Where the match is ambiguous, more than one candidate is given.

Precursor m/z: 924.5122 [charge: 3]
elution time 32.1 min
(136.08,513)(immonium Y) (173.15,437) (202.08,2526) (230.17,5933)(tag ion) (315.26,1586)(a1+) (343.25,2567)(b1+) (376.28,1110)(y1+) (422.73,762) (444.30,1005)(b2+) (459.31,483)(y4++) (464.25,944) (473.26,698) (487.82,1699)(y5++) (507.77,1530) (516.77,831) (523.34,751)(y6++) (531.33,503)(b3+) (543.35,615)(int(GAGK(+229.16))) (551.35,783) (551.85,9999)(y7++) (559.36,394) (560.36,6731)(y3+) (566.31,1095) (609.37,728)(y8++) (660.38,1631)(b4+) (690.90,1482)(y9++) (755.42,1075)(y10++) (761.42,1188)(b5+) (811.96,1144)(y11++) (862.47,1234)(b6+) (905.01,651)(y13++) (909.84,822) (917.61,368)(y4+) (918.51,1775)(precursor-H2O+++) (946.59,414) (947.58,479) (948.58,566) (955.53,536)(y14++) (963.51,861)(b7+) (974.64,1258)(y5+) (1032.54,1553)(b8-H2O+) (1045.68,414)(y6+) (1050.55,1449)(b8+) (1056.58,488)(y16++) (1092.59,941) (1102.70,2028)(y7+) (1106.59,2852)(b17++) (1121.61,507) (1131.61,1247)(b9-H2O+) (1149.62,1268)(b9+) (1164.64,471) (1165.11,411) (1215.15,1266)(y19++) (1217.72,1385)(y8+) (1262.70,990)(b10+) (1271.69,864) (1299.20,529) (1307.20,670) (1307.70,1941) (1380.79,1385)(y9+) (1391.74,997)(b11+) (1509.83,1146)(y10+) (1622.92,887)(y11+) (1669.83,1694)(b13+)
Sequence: (+229.16)-ITSETTTSVLEYDGAGK(+229.16)PSK(+229.16) 0.99
Modified residues: a TMT 6/10/11-plex tag on the N-terminus, a TMT 6/10/11-plex tag on K17 and a TMT 6/10/11-plex tag on K20
Calculated monoisotopic mass: 2770.5209 Da
Mass error: -2.2 ppm
Bond coverage: 18 of 19
From protein: DUF4595 domain-containing protein (EU348_03610, A0A411DIX2)
Protein positions: 69-88

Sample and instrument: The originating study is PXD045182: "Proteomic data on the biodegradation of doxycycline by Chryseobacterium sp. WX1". The sample was taken from Chryseobacterium sp. P567. Protease used: trypsin. Recorded with HCD fragmentation (instrument: Orbitrap Exploris 480).